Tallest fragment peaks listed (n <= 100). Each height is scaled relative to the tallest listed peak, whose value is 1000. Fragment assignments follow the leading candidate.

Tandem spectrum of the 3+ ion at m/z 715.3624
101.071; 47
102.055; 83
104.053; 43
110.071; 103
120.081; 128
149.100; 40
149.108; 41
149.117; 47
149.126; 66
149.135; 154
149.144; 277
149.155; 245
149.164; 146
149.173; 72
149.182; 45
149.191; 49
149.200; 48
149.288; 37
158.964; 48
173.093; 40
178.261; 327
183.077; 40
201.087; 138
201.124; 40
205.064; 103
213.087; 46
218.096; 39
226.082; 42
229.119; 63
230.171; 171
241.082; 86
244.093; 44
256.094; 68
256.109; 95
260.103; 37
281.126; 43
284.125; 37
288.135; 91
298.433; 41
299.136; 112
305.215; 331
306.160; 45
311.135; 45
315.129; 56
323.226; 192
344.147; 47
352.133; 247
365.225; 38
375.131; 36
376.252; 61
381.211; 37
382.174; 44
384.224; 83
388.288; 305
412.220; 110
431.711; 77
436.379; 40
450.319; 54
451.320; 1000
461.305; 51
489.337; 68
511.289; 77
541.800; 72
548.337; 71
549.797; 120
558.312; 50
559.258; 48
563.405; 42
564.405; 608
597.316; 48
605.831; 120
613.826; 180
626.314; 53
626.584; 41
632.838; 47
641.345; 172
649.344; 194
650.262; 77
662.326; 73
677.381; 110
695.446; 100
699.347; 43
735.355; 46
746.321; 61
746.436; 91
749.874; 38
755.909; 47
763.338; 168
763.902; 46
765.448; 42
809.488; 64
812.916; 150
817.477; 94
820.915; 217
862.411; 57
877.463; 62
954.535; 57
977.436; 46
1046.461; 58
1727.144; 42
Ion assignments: {"451.32": "y1", "564.41": "y2", "695.45": "y3", "809.49": "y4", "205.06": "b2", "352.13": "b3", "650.26": "b6", "763.34": "b7", "862.41": "b8", "977.44": "b9", "288.14": "b3-64", "699.35": "b7-64", "746.32": "b7-17", "1046.46": "b10-18", "281.13": "int(PSN-18)", "299.14": "int(PSN)", "315.13": "int(AEN)", "375.13": "int(ENM)", "412.22": "int(PSNI)", "511.29": "int(PSNIV)", "626.31": "int(PSNIVD)", "102.06": "imm(E)", "104.05": "imm(M)", "120.08": "imm(F)", "305.22": "intact tag"}
Possible identities:
* M[+15.9949]GFPSNIVDSAAENMIK[+304.2071], very strong
Modifications: oxidation on M1 and a TMTpro tag on K17; Formula: C86[13C]7H151N21[15N]2O30S2; Precursor error: +1.8 ppm; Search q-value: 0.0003; Protein: Succinate--CoA ligase [ADP-forming] subunit beta, mitochondrial (Sucla2, Q9Z2I9); Species: Mus musculus; Observed mass: 2143.065 Da; Residues the ladder does not order: M1-G2, P4-N6, S10-E13

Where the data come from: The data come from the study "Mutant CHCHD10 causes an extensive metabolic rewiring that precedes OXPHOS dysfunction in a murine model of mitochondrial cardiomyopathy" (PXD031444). The sample was taken from Mus musculus. Experimental condition: material: heart. Peptides were generated by digestion with trypsin. Instrument and fragmentation method: Orbitrap Fusion Lumos, HCD.